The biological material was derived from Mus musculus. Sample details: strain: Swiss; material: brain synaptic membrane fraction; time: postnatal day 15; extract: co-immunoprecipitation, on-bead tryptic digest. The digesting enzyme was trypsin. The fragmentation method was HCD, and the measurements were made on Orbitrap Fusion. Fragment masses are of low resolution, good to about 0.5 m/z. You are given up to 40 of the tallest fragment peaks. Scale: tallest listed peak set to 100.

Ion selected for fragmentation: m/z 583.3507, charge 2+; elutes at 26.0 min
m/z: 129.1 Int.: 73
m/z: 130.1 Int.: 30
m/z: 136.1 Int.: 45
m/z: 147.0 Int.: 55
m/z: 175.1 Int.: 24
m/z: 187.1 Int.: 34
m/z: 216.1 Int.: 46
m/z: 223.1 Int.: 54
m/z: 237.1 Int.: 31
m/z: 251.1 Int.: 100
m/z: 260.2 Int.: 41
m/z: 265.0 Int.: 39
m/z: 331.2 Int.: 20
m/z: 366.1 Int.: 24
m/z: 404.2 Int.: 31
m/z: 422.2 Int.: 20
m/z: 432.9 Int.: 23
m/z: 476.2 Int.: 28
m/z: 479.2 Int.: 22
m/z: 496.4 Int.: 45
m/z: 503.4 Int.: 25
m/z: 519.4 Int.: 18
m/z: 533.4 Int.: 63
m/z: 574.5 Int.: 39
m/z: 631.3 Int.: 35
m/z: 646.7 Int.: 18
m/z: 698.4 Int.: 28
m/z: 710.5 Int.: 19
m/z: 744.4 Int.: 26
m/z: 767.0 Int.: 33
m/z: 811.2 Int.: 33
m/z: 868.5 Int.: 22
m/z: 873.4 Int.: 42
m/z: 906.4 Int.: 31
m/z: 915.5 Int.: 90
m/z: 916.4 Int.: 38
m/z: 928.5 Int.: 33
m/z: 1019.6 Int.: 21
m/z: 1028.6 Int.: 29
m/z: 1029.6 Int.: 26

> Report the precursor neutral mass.
With 1.00728 as the proton mass, (m/z − 1.00728) × 2 = 1164.687 Da.

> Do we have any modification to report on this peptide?
Modifications to report: none.

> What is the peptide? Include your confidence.
HLDLKEVALK, high

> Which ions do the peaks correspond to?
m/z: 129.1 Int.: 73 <y1-H2O>
m/z: 130.1 Int.: 30 <?>
m/z: 136.1 Int.: 45 <?>
m/z: 147.0 Int.: 55 <y1>
m/z: 175.1 Int.: 24 <?>
m/z: 187.1 Int.: 34 <?>
m/z: 216.1 Int.: 46 <?>
m/z: 223.1 Int.: 54 <a2>
m/z: 237.1 Int.: 31 <?>
m/z: 251.1 Int.: 100 <b2>
m/z: 260.2 Int.: 41 <y2>
m/z: 265.0 Int.: 39 <?>
m/z: 331.2 Int.: 20 <y3>
m/z: 366.1 Int.: 24 <b3>
m/z: 404.2 Int.: 31 <?>
m/z: 422.2 Int.: 20 <?>
m/z: 432.9 Int.: 23 <?>
m/z: 476.2 Int.: 28 <?>
m/z: 479.2 Int.: 22 <b4>
m/z: 496.4 Int.: 45 <?>
m/z: 503.4 Int.: 25 <?>
m/z: 519.4 Int.: 18 <?>
m/z: 533.4 Int.: 63 <?>
m/z: 574.5 Int.: 39 <precursor-H2O 2+>
m/z: 631.3 Int.: 35 <?>
m/z: 646.7 Int.: 18 <?>
m/z: 698.4 Int.: 28 <?>
m/z: 710.5 Int.: 19 <?>
m/z: 744.4 Int.: 26 <?>
m/z: 767.0 Int.: 33 <?>
m/z: 811.2 Int.: 33 <?>
m/z: 868.5 Int.: 22 <?>
m/z: 873.4 Int.: 42 <?>
m/z: 906.4 Int.: 31 <b8>
m/z: 915.5 Int.: 90 <y8>
m/z: 916.4 Int.: 38 <y8 13C>
m/z: 928.5 Int.: 33 <?>
m/z: 1019.6 Int.: 21 <b9>
m/z: 1028.6 Int.: 29 <y9>
m/z: 1029.6 Int.: 26 <?>

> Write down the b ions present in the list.
b2, b3, b4, b8 and b9.

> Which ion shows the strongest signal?
m/z 251.1 is assigned as b2, that is, the first 2 residues (HL), charge 1+.

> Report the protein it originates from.
Atlastin-2 (Atl2, Q6PA06), residues 418 to 427.

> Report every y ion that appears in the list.
y1, y2, y3, y8 and y9.